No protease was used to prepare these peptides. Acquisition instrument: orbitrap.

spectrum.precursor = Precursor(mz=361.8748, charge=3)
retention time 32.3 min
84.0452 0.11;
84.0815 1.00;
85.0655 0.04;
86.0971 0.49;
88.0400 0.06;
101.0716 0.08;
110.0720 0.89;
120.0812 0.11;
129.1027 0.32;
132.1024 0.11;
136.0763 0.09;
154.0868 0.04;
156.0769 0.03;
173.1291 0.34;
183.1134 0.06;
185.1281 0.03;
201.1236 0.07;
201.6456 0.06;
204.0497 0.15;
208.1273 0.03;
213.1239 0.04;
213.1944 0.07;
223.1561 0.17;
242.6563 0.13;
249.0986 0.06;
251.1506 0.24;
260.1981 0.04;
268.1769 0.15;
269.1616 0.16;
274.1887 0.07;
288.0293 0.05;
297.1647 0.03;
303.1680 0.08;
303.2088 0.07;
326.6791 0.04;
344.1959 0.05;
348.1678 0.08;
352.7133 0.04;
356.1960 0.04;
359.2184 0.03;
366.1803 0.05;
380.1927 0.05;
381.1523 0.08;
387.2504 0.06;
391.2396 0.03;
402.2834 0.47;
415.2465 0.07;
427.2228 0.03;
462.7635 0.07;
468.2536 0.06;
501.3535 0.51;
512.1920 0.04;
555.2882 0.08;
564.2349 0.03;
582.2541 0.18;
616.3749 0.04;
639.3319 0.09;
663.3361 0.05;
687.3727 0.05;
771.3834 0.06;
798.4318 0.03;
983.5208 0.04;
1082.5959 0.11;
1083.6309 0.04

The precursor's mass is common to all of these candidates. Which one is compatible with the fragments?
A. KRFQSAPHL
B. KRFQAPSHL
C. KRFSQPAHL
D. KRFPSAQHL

D
Counting the matched b and y ions gives 3 for A, 4 for B, 3 for C and 6 for D.

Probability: 0.99
Peaks accounted for:
  84.0452 imm Q-NH3
  84.0815 imm K-NH3
  86.0971 imm L/I
  101.0716 imm Q
  110.0720 imm H
  120.0812 imm F
  132.1024 y1+
  208.1273 b3-NH3++
  251.1506 y2-H2O+
  268.1769 b2-NH3+
  269.1616 y2+
  326.6791 y6++
  344.1959 b6++
  356.1960 precursor-NH3+++
  380.1927 y3-NH3+
  415.2465 b3-NH3+
  468.2536 y4+
  555.2882 y5+
  798.4318 b7-NH3+